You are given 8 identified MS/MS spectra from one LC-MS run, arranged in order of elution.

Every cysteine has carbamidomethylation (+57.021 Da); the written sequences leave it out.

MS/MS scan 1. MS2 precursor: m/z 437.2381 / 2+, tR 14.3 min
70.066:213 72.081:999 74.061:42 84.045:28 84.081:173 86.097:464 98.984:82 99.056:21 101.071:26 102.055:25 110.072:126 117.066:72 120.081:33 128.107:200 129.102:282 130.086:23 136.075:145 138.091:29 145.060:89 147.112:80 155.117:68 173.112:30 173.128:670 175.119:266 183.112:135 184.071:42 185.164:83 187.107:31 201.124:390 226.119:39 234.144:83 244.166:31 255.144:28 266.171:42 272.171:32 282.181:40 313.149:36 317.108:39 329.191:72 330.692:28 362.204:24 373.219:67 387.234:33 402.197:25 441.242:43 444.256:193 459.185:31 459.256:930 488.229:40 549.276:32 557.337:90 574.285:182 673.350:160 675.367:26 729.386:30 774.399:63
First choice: VTVDPGASK 99%
Mods: none
Explained intensity: 63%
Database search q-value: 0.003
Peak identities:
- y1, 147.112
- y2, 234.144
- y4, 362.204
- y5, 459.256
- y6, 574.285
- y7, 673.350
- y8, 774.399
- b2, 201.124
- y1-H2O, 129.102
- y1-NH3, 130.086
- y5-H2O, 441.242
- b2-H2O, 183.112
- b3-H2O, 282.181
- a2, 173.128
- int. PGA, 226.119
- int. PGAS, 313.149
- Imm-P, 70.066
- Imm-V, 72.081
- Imm-T, 74.061
- Imm-K-NH3, 84.081

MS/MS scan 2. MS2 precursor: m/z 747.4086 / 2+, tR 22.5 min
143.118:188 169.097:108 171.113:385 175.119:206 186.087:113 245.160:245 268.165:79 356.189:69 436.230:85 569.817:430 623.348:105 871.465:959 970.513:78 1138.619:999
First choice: GLGQPAVPQKEVDR 90%
Mods: none
Explained intensity: 94%
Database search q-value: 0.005
Peak identities:
- y1, 175.119
- y7, 871.465
- y7 2+, 436.230
- y8, 970.513
- y10, 1138.619
- y10 2+, 569.817
- b2, 171.113
- b4, 356.189
- b7, 623.348
- a2, 143.118
- int. PA, 169.097
- int. GQ, 186.087
- int. PAV, 268.165

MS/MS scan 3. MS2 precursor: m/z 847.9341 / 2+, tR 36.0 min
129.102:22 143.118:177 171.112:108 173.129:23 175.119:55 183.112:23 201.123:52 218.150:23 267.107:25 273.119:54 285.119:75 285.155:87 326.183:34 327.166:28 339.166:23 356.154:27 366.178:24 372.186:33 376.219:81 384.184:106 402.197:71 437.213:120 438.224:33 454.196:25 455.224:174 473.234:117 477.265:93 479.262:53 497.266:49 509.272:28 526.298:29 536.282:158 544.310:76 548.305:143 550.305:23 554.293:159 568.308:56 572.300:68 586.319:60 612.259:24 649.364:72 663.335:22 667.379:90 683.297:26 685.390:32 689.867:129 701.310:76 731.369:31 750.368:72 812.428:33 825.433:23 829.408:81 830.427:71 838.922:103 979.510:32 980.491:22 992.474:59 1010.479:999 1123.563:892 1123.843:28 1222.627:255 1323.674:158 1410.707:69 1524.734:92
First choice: AVGGSTVLYPSDATSAAK 99%
Mods: none
Explained intensity: 73%
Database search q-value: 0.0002
Peak identities:
- y2, 218.150
- y4, 376.219
- y5, 477.265
- y6, 548.305
- y7, 663.335
- y8, 750.368
- y10, 1010.479
- y11, 1123.563
- y12, 1222.627
- y13, 1323.674
- y14, 1410.707
- y16, 1524.734
- y17 2+, 812.428
- b2, 171.112
- b4, 285.155
- b5, 372.186
- b6, 473.234
- b7, 572.300
- b8, 685.390
- y1-H2O, 129.102
- y2-NH3, 201.123
- y9-H2O, 829.408
- y10-H2O, 992.474
- b6-H2O, 455.224
- b7-H2O, 554.293
- b8-H2O, 667.379
- b9-H2O, 830.427
- a2, 143.118
- a7, 544.310
- p-H2O 2+, 838.922

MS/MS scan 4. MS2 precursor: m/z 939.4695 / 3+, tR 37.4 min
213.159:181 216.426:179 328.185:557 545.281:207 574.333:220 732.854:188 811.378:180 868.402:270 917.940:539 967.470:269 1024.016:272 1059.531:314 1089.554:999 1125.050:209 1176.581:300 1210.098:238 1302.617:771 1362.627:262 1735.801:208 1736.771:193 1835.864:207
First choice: LVDAGNEALVVNGTTGESPTTTDAEKAR 90%
Mods: none
Explained intensity: 82%
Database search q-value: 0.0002
Peak identities:
- y5, 574.333
- y10, 1089.554
- y10 2+, 545.281
- y11, 1176.581
- y13, 1362.627
- y16 2+, 811.378
- y17, 1735.801
- y17 2+, 868.402
- y18 2+, 917.940
- y19 2+, 967.470
- y20 2+, 1024.016
- y21 2+, 1059.531
- y26 2+, 1302.617
- b2, 213.159
- b3, 328.185

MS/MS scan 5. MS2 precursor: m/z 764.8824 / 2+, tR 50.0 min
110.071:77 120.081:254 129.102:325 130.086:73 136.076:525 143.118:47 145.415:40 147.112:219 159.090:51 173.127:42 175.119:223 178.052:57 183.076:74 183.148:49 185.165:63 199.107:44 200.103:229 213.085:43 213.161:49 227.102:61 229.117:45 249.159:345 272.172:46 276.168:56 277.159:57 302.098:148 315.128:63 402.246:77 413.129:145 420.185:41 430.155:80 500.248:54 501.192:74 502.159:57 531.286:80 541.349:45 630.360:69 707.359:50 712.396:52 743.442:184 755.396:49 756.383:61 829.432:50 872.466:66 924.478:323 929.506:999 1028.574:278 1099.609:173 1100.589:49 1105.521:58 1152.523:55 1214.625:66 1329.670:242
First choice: AQDDAVGELVEAGVR 99%
Mods: none
Explained intensity: 50%
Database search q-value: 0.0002
Peak identities:
- y1, 175.119
- y4, 402.246
- y5, 531.286
- y6, 630.360
- y7, 743.442
- y9, 929.506
- y10, 1028.574
- y11, 1099.609
- y12, 1214.625
- y13, 1329.670
- b2, 200.103
- b3, 315.128
- b4, 430.155
- b5, 501.192
- b2-NH3, 183.076
- b4-NH3, 413.129
- int. LV-CO, 185.165
- int. LV, 213.161
- int. VE, 229.117
- int. DDA, 302.098

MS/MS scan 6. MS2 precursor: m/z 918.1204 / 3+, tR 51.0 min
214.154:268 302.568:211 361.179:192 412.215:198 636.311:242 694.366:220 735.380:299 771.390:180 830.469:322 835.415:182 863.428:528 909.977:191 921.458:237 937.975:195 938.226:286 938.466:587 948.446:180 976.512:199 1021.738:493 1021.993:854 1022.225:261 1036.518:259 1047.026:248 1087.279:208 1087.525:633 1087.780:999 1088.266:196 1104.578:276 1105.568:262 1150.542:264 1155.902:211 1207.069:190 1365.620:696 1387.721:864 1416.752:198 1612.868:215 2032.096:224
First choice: RSEIFTTAEDSQPSVQIQVFQGER 90%
Mods: none
Explained intensity: 39%
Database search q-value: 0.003
Peak identities:
- y3, 361.179
- y5, 636.311
- y6, 735.380
- y7, 863.428
- y8, 976.512
- y9, 1104.578
- y12, 1387.721
- y12 2+, 694.366
- b7, 835.415
- b10, 1150.542
- b12, 1365.620
- y9-NH3, 1087.525
- int. QPSV, 412.215

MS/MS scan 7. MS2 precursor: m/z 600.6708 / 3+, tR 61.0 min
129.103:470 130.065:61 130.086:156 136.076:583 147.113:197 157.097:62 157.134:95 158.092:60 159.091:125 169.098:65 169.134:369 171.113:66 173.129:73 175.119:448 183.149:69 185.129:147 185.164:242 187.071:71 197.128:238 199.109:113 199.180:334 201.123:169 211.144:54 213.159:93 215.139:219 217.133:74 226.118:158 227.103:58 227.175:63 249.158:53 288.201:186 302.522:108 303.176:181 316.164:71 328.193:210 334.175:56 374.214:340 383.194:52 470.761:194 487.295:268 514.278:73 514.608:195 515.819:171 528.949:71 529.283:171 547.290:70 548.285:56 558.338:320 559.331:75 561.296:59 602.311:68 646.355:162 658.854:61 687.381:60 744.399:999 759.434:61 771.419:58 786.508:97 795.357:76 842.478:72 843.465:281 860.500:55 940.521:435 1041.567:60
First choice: YGLVNVLTPVGEALAGAR 99%
Mods: none
Explained intensity: 69%
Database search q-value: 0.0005
Peak identities:
- y1, 175.119
- y3, 303.176
- y4, 374.214
- y5, 487.295
- y6, 558.338
- y7, 687.381
- y8, 744.399
- y9, 843.465
- y10, 940.521
- y10 2+, 470.761
- y11, 1041.567
- b3, 334.175
- b5, 547.290
- b6, 646.355
- b7, 759.434
- b8, 860.500
- y1-NH3, 158.092
- b3-H2O, 316.164
- b5-H2O, 529.283
- b8-H2O, 842.478
- int. VG-CO, 129.103
- int. VG, 157.097
- int. AL-CO, 157.134
- int. PV-CO, 169.134
- int. GL, 171.113
- int. AL, 185.129
- int. LV-CO, 185.164
- int. GE, 187.071
- int. PV, 197.128
- int. TP, 199.109
- int. LV, 213.159
- int. LT, 215.139
- int. PVGE, 383.194
- Imm-Y, 136.076

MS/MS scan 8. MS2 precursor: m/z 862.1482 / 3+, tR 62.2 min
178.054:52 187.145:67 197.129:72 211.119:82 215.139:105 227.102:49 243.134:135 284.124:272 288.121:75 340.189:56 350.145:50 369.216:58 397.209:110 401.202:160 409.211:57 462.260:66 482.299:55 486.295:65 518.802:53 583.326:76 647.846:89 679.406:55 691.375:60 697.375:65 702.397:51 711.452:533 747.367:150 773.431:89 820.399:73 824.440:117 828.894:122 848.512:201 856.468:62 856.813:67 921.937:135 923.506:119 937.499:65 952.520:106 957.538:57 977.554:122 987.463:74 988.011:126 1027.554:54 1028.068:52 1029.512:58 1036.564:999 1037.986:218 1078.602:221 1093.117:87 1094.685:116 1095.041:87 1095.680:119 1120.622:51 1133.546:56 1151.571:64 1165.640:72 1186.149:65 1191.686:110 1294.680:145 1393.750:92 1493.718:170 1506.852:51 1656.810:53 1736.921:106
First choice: ARPVVWDVLEEVITEHPVLLNR 90%
Mods: none
Explained intensity: 34%
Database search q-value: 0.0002
Peak identities:
- y6, 711.452
- y7, 848.512
- y8, 977.554
- y9, 1078.602
- y10, 1191.686
- b7, 824.440
- b8, 923.506
- b8 2+, 462.260
- b9 2+, 518.802
- b10, 1165.640
- b10 2+, 583.326
- b11, 1294.680
- b11 2+, 647.846
- b12, 1393.750
- b12 2+, 697.375
- b13, 1506.852
- b15, 1736.921
- b16 2+, 937.499
- b2-NH3, 211.119
- p-NH3 3+, 856.468

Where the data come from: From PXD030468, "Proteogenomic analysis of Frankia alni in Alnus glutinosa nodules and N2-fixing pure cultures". Species of origin: Frankia alni. Pellets lysed in LDS buffer with bead-beating, short SDS-PAGE, single-band in-gel reduction, iodoacetamide alkylation and trypsin digestion. NanoLC C18 60 min gradient on a Q Exactive HF, Top20 data-dependent acquisition, spectral counting. Sample conditions: strain: ACN14a. Protease for the digest: trypsin. The instrument in this experiment was Q Exactive HF.